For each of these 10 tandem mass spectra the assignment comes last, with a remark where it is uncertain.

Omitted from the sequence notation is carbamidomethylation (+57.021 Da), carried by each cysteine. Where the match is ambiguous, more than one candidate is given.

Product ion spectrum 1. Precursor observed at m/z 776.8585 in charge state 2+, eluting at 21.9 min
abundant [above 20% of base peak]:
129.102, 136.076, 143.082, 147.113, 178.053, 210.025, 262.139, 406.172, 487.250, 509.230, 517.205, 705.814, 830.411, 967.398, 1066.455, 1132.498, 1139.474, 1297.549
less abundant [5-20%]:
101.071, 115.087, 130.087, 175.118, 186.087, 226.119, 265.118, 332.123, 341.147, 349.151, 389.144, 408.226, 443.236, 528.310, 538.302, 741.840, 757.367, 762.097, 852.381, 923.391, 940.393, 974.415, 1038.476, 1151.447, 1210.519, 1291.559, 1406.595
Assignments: [(147.113, "y1 +K"), (262.139, "y2 +D"), (487.250, "y4 +PQ"), (923.391, "y8"), (1139.474, "y10 +SE"), (1210.519, "y11 +A"), (1297.549, "y12 +S"), (705.814, "y13(2+) +L"), (143.082, "b2 +AA"), (967.398, "b10"), (1066.455, "b11 +V"), (1291.559, "b13 +PQ"), (1406.595, "b14 +D"), (129.102, "y1-H2O"), (130.087, "y1-NH3"), (115.087, "a2"), (341.147, "internal PQD"), (101.071, "Imm-Q")]
Possible sequences: {"AALSASEGEEVPQDK and a sodium ion in place of a proton (+21.982 Da), position not fixed by the fragments": 0.90}

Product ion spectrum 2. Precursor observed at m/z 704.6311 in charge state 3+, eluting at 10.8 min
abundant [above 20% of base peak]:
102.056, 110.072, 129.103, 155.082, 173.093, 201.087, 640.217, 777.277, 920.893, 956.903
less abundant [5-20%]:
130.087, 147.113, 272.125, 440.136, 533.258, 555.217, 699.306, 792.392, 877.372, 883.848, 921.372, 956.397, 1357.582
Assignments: [(147.113, "y1 +K"), (533.258, "y4 +EEQ"), (792.392, "y6 +MK"), (877.372, "y15(2+)"), (920.893, "y16(2+) +S"), (956.397, "y17(2+) +A"), (201.087, "b2 +AE"), (272.125, "b3 +A"), (640.217, "b7"), (777.277, "b8 +H"), (129.103, "y1-H2O"), (130.087, "y1-NH3"), (173.093, "a2"), (102.056, "Imm-E"), (110.072, "Imm-H"), (956.903, "y17(2+)+i")]
Possible sequences: {"AEASSGDHPTDTEMKEEQK plus a sodium ion in place of a proton (+21.982 Da), site not determined": 0.40}

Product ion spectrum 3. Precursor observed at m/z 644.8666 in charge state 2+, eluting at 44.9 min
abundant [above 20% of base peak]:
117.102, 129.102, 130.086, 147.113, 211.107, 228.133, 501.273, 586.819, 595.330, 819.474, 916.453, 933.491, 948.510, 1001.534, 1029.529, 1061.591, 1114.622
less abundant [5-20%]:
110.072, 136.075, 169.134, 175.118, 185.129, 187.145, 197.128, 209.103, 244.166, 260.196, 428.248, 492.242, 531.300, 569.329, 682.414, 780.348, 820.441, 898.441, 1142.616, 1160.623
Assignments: none made
Possible sequences: no reliable match

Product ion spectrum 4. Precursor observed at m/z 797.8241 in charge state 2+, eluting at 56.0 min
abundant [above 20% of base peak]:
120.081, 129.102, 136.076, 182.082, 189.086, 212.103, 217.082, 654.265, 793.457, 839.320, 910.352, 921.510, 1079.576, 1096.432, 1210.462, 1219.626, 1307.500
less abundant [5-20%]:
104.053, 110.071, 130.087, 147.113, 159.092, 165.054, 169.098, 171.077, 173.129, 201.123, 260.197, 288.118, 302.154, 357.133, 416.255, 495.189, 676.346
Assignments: [(182.082, "y1 +Y"), (839.320, "y7"), (910.352, "y8 +A"), (1096.432, "y9 +W"), (217.082, "b2 +SE"), (288.118, "b3 +A"), (189.086, "a2"), (169.098, "internal AP"), (212.103, "internal PN"), (120.081, "Imm-F"), (136.076, "Imm-Y"), (159.092, "Imm-W")]
Possible sequences: {"SEAPNWATQDSGFY with a sodium ion in place of a proton (+21.982 Da); the site is not settled": 0.90}

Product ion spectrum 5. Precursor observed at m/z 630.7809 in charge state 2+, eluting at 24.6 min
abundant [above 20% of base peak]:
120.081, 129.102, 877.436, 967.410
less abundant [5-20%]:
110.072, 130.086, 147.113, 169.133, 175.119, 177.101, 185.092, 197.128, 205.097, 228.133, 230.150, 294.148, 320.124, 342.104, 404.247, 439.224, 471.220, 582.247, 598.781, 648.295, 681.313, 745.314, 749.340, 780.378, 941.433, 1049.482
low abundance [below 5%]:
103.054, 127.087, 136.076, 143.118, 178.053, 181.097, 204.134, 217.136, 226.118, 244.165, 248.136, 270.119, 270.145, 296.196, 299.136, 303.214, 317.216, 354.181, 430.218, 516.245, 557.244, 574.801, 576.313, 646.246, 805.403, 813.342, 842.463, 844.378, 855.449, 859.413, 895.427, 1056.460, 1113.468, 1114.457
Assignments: [(147.113, "y1 +K"), (294.148, "y2 +M[+15.9949]"), (646.246, "y5 +QSD[+21.9819]"), (745.314, "y6 +V"), (844.378, "y7 +V"), (941.433, "y8 +P"), (471.220, "y8(2+)"), (1056.460, "y9 +D"), (1113.468, "y10 +G"), (557.244, "y10(2+)"), (205.097, "b2 +FG"), (320.124, "b3 +D"), (516.245, "b5 +PV"), (967.410, "b9"), (1114.457, "b10 +M[+15.9949]"), (129.102, "y1-H2O"), (130.086, "y1-NH3"), (230.150, "y2-CH4SO"), (582.247, "y5-CH4SO"), (681.313, "y6-CH4SO"), (877.436, "y8-CH4SO"), (439.224, "y8-CH4SO(2+)"), (1049.482, "y10-CH4SO"), (177.101, "a2"), (598.781, "precursor-CH4SO(2+)"), (169.133, "internal PV-CO"), (197.128, "internal PV"), (228.133, "internal VQ"), (296.196, "internal PVV"), (648.295, "internal PVVQSD[+21.9819]"), (120.081, "Imm-F")]
Possible sequences: {"FGDPVVQSDM[+15.9949]K and a sodium ion in place of a proton (+21.982 Da), position not fixed by the fragments": 0.90}

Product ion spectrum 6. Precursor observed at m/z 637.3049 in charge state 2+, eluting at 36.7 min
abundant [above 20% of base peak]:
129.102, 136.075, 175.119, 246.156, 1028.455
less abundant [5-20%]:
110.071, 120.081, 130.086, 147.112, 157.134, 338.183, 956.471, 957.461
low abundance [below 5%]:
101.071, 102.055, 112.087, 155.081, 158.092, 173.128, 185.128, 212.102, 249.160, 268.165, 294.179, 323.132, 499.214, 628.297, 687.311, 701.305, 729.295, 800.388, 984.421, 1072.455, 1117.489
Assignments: [(175.119, "y1 +R"), (246.156, "y2 +A"), (185.128, "b2 +AL"), (499.214, "b4 +YE[+21.9819]"), (729.295, "b6 +TE"), (1028.455, "b9 +LAD"), (158.092, "y1-NH3"), (1072.455, "y9-NH3"), (157.134, "a2"), (701.305, "a6"), (628.297, "precursor-H2O(2+)"), (102.055, "Imm-E"), (112.087, "Imm-R-NH3"), (136.075, "Imm-Y")]
Possible sequences: {"ALYETELADAR and a sodium ion in place of a proton (+21.982 Da), position not fixed by the fragments": 0.90}

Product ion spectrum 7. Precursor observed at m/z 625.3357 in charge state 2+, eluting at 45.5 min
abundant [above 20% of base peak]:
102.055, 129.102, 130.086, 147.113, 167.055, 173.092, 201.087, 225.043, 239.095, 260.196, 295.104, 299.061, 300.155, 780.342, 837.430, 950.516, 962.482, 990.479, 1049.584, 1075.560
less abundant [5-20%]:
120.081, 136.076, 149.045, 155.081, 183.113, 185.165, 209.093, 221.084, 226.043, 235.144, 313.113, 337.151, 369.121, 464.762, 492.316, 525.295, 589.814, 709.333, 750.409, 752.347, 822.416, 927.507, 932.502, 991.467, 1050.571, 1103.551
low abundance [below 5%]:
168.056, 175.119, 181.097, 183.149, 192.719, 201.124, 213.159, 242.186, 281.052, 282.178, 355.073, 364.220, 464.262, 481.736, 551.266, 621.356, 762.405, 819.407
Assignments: [(147.113, "y1 +K"), (260.196, "y2 +L"), (621.356, "y5 +E[+21.9819]PI"), (837.430, "y7 +SE"), (950.516, "y8 +L"), (1049.584, "y9 +V"), (525.295, "y9(2+)"), (589.814, "y10(2+) +E"), (201.087, "b2 +AE"), (300.155, "b3 +V"), (780.342, "b7"), (990.479, "b9 +PI"), (1103.551, "b10 +L"), (129.102, "y1-H2O"), (130.086, "y1-NH3"), (242.186, "y2-H2O"), (932.502, "y8-H2O"), (173.092, "a2"), (752.347, "a7"), (962.482, "a9"), (1075.560, "a10"), (183.113, "internal LS-H2O"), (185.165, "internal VL-CO"), (201.124, "internal LS"), (213.159, "internal VL"), (102.055, "Imm-E")]
Possible sequences: {"AEVLSEEPILK plus a sodium ion in place of a proton (+21.982 Da), site not determined": 0.90}

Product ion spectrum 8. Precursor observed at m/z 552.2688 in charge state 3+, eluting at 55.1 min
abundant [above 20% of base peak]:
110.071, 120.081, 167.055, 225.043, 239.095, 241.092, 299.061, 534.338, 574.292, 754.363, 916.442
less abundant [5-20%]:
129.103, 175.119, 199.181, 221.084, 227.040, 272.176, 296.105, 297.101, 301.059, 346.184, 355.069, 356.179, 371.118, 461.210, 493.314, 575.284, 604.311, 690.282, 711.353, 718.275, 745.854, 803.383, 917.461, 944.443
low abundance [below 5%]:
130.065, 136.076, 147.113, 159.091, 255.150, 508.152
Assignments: [(175.119, "y1 +R"), (346.184, "y3 +NG"), (461.210, "y4 +D"), (574.292, "y5 +L"), (711.353, "y6 +H"), (356.179, "y6(2+)"), (754.363, "y13(2+)"), (718.275, "b6"), (944.443, "b8 +II"), (745.854, "y13-NH3(2+)"), (690.282, "a6"), (110.071, "Imm-H"), (120.081, "Imm-F")]
Possible sequences: {"FGNETFIIHLDNGR + a sodium ion in place of a proton (+21.982 Da) (site open)": 0.90}

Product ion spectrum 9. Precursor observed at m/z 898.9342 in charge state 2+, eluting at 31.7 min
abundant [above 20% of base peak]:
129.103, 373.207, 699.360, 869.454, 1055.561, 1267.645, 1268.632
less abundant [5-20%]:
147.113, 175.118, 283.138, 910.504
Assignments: [(175.118, "y1 +R"), (699.360, "y6"), (869.454, "y8 +GL"), (1055.561, "y10 +SV"), (1267.645, "y12 +PD")]
Possible sequences: {"NDN[+0.9840]GKPDSVGLPPCAVR": 0.75, "N[+0.9840]DNGKPDSVGLPPCAVR": 0.15}

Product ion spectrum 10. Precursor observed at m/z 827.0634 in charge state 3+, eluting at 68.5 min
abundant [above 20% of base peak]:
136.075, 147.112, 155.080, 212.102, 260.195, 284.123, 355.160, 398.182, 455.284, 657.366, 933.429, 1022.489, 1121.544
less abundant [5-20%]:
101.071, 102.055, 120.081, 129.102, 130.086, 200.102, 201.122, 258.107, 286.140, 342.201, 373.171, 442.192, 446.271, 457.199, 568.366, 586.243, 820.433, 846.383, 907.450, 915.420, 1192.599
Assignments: [(147.112, "y1 +K"), (260.195, "y2 +L"), (446.271, "y3 +W"), (657.366, "y5 +PN"), (820.433, "y6 +Y"), (907.450, "y7 +S"), (1022.489, "y8 +D"), (1121.544, "y9 +V"), (1192.599, "y10 +A"), (200.102, "b3 +AGA"), (457.199, "b6 +EGA"), (586.243, "b7 +E"), (846.383, "b9 +FL"), (933.429, "b10 +S"), (129.102, "y1-H2O"), (130.086, "y1-NH3"), (915.420, "b10-H2O"), (101.071, "a2"), (155.080, "internal PG"), (201.122, "internal LS"), (212.102, "internal PN"), (258.107, "internal GAE"), (284.123, "internal PGE"), (286.140, "internal AVD"), (355.160, "internal PGEA"), (373.171, "internal AVDS"), (398.182, "internal PNW"), (102.055, "Imm-E"), (120.081, "Imm-F"), (136.075, "Imm-Y")]
Possible sequences: {"AGAEGAEFLSPGEAAVDSYPNWLK": 0.99}
Precursor error: -0.8 ppm
Peptide ends: one end was not made by the enzyme
Order not fixed by the main ion series: A1-A3, E4-A6, F8-L9, P11-A14, P20-N21

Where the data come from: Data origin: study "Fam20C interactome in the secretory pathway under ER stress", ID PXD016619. Sample origin: Homo sapiens. Conditions of this sample: strain: HepG2; material: cells; genotype: FLAG-tagged Fam20C overexpression; extract: anti-FLAG immunoprecipitation, in-gel digest. The digestion used trypsin. Instrument and fragmentation method: Q Exactive, HCD.